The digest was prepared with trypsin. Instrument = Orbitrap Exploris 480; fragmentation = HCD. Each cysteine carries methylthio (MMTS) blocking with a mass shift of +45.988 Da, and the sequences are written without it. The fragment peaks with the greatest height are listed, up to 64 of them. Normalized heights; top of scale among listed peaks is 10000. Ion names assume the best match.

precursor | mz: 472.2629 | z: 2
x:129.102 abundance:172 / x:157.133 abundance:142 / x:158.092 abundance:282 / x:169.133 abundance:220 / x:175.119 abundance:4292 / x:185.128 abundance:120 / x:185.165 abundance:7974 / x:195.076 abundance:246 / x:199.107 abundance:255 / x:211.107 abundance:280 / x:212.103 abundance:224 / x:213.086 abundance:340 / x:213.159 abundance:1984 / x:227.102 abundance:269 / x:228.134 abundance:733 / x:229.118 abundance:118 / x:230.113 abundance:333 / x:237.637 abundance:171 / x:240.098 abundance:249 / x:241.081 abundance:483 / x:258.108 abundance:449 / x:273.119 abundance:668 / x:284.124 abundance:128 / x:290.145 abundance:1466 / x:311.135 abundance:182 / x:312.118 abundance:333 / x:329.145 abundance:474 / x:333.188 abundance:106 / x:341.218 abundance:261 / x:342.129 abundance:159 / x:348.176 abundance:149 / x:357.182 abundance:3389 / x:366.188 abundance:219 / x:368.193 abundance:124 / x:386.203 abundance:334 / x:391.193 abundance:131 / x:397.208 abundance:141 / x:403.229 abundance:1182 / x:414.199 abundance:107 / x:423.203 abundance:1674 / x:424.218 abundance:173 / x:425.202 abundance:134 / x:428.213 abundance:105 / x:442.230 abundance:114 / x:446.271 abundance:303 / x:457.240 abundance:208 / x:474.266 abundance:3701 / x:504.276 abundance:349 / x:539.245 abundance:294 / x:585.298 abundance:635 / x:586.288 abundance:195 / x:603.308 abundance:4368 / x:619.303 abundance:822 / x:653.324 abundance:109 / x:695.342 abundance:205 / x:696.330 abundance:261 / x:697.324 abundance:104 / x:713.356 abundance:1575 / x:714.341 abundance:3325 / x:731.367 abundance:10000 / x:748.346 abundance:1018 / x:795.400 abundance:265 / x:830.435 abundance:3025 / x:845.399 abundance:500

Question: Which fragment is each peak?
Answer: 157.133 (internal-AL-CO) | 158.092 (y1-NH3) | 175.119 (y1) | 185.128 (internal-AL) | 185.165 (a2) | 213.159 (b2) | 228.134 (internal-VQ) | 229.118 (internal-LD) | 230.113 (internal-QE-CO) | 237.637 (y4²⁺) | 240.098 (internal-QE-H2O) | 258.108 (internal-QE) | 273.119 (y2-NH3) | 290.145 (y2) | 311.135 (internal-QEA-H2O) | 329.145 (internal-QEA) | 341.218 (b3) | 357.182 (y6-H2O²⁺) | 366.188 (y6²⁺) | 386.203 (y3-NH3) | 403.229 (y3) | 428.213 (internal-VQEA) | 442.230 (internal-QEAL) | 457.240 (y4-NH3) | 474.266 (y4) | 585.298 (y5-H2O) | 586.288 (y5-NH3) | 603.308 (y5) | 713.356 (y6-H2O) | 714.341 (y6-NH3) | 731.367 (y6) | 830.435 (y7)

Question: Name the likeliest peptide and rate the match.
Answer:
1. IVQEALDR 90%
2. IVQEAIDR 10%
The I/L forms fit the peaks equally well.
Likely co-fragmented peptide: VPEDLTDR/2 at m/z 472.74, with 391.193 (y3) | 504.276 (y4) | 619.303 (y5) | 748.346 (y6) | 845.399 (y7)